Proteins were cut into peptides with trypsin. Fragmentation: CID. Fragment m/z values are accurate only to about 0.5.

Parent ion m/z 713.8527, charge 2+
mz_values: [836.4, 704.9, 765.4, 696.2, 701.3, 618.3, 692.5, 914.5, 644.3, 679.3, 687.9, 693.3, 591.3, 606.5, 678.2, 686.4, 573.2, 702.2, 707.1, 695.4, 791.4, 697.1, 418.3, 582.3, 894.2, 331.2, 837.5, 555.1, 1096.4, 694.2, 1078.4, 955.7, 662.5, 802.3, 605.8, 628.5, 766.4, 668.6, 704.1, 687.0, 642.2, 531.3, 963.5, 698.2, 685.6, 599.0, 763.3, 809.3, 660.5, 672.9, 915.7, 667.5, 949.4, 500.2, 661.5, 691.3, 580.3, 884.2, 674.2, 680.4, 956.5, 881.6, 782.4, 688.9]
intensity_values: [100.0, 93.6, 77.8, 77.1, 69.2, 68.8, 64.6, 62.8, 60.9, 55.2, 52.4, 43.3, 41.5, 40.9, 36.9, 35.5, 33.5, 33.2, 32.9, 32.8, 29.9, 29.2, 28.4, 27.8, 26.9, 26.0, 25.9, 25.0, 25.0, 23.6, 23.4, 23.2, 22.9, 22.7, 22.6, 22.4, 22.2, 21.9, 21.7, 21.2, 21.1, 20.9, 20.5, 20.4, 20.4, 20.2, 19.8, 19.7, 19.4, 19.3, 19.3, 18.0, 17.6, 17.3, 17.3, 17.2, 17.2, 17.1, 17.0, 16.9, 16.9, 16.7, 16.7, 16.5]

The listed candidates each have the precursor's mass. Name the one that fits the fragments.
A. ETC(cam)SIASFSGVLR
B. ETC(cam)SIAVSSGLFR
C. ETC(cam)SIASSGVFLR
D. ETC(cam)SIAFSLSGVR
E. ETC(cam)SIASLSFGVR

Answer: D
Matched b and y ions: 9 for A, 7 for B, 8 for C, 12 for D and 10 for E.

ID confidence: 99%
Assigned peaks: 331.2 -> y3 | 418.3 -> y4 | 531.3 -> y5 | 573.2 -> b5-H2O | 591.3 -> b5 | 599.0 -> y11++ | 618.3 -> y6 | 644.3 -> b6-H2O | 704.9 -> p-H2O++ | 765.4 -> y7 | 766.4 -> y7 13C | 809.3 -> b7 | 836.4 -> y8 | 837.5 -> y8 13C | 949.4 -> y9 | 1078.4 -> b10-H2O | 1096.4 -> b10